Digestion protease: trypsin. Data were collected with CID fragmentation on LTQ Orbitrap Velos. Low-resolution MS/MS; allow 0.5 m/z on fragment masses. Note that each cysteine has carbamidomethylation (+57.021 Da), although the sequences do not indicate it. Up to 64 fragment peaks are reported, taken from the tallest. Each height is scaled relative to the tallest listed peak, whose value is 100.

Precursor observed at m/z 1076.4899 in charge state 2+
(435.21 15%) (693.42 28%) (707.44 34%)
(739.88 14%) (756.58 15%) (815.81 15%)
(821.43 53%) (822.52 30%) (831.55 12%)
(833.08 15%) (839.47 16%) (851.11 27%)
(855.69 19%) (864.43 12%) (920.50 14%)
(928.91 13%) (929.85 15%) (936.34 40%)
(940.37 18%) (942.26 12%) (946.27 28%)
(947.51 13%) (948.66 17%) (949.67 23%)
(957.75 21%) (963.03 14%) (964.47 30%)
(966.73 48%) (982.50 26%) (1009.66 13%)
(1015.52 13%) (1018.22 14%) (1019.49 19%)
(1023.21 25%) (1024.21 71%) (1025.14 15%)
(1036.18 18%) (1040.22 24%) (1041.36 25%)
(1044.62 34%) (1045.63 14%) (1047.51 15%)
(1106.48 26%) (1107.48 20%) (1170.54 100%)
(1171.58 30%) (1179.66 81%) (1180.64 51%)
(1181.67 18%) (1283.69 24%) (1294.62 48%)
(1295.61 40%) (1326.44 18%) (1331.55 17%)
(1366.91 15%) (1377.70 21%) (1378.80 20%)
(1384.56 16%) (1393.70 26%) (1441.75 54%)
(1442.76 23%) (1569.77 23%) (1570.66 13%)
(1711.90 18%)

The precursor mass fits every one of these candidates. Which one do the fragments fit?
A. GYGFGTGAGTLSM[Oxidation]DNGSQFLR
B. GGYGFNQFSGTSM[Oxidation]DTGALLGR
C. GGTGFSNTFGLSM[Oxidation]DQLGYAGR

GYGFGTGAGTLSM[Oxidation]DNGSQFLR, listed as A.

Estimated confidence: 0.99
Labelled peaks: 435.21 -> y3 | 693.42 -> b8-H2O | 707.44 -> y6 | 821.43 -> y7 | 822.52 -> y7 13C | 864.43 -> y17++ | 936.34 -> y8 | 964.47 -> b11-H2O | 966.73 -> y19++ | 982.50 -> b11 | 1170.54 -> y10 | 1171.58 -> y10 13C | 1283.69 -> y11 | 1331.55 -> b14 | 1384.56 -> y12 | 1441.75 -> y13 | 1442.76 -> y13 13C | 1569.77 -> y15 | 1570.66 -> y15 13C